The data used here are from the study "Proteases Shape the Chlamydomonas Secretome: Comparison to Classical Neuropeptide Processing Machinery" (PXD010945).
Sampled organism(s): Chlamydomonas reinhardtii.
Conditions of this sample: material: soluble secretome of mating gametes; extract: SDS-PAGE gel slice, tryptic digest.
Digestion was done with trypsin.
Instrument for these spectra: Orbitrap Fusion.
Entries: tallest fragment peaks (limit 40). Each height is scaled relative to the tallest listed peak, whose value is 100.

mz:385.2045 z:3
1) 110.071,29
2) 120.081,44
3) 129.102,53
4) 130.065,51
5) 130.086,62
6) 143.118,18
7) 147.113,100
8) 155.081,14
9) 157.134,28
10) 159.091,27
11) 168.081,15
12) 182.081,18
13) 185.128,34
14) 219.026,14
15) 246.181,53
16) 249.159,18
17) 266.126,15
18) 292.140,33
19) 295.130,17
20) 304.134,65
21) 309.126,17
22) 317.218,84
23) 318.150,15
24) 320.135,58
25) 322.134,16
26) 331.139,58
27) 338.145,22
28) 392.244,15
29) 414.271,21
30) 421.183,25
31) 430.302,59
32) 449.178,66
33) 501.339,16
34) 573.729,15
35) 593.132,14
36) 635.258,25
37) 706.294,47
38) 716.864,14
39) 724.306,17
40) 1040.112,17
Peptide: EAHEWALAVK
Probability correct: 0.99
Calculated monoisotopic mass: 1152.5928 Da
Matched intensity: 59%
Backbone bonds with an ion: 6 of 9
Source protein: Uncharacterized protein (CHLRE_06g249750v5, A0A2K3DLW7)
Location: 511-520
Organism: Chlamydomonas reinhardtii
Observed mass: 1152.592 Da
Order not fixed by the main ion series: E1-H3, E4-W5
Peak identities:
1) 110.071,29 [imm(H)]
2) 120.081,44 [?]
3) 129.102,53 [y(1)-H2O]
4) 130.065,51 [?]
5) 130.086,62 [y(1)-NH3]
6) 143.118,18 [?]
7) 147.113,100 [y(1)]
8) 155.081,14 [?]
9) 157.134,28 [internal AL-CO]
10) 159.091,27 [imm(W)]
11) 168.081,15 [?]
12) 182.081,18 [?]
13) 185.128,34 [internal AL]
14) 219.026,14 [?]
15) 246.181,53 [y(2)]
16) 249.159,18 [?]
17) 266.126,15 [?]
18) 292.140,33 [?]
19) 295.130,17 [?]
20) 304.134,65 [?]
21) 309.126,17 [?]
22) 317.218,84 [y(3)]
23) 318.150,15 [?]
24) 320.135,58 [b(3)-H2O]
25) 322.134,16 [?]
26) 331.139,58 [?]
27) 338.145,22 [b(3)]
28) 392.244,15 [?]
29) 414.271,21 [?]
30) 421.183,25 [?]
31) 430.302,59 [y(4)]
32) 449.178,66 [b(4)-H2O]
33) 501.339,16 [y(5)]
34) 573.729,15 [?]
35) 593.132,14 [?]
36) 635.258,25 [b(5)-H2O]
37) 706.294,47 [b(6)-H2O]
38) 716.864,14 [?]
39) 724.306,17 [b(6)]
40) 1040.112,17 [?]